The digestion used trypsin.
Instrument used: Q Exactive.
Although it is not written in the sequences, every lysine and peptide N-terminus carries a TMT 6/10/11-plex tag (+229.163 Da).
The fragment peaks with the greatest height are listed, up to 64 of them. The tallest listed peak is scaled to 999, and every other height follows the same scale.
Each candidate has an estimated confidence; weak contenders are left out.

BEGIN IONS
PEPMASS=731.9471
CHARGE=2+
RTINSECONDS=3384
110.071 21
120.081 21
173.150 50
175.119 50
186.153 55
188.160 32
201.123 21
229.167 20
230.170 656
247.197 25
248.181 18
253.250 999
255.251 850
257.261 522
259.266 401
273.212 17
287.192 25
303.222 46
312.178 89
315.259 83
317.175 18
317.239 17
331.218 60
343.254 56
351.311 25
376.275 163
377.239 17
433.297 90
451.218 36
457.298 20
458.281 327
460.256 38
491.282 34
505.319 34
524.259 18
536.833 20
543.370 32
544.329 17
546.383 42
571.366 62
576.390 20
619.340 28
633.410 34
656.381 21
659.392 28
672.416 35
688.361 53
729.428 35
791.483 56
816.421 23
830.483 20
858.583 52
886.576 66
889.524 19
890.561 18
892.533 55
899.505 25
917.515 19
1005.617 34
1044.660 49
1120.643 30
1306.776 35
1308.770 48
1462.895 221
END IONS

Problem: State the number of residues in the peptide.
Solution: 10 amino acid residues.

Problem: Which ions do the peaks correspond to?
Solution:
- 230.17: tag ion
- 315.26: a1
- 343.25: b1
- 376.28: y1
- 433.30: y2
- 458.28: b2
- 543.37: a3
- 546.38: y3
- 571.37: b3
- 633.41: y4
- 672.42: b4
- 729.43: b5
- 791.48: y6
- 830.48: b6
- 889.52: a7
- 892.53: y7
- 899.51: b7-H2O
- 917.52: b7
- 1005.62: y8
- 1120.64: y9
- 1462.90: p

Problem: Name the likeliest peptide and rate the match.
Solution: IDITGTSIGK, 0.99

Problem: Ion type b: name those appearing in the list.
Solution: b1, b2, b3, b4, b5, b6 and b7.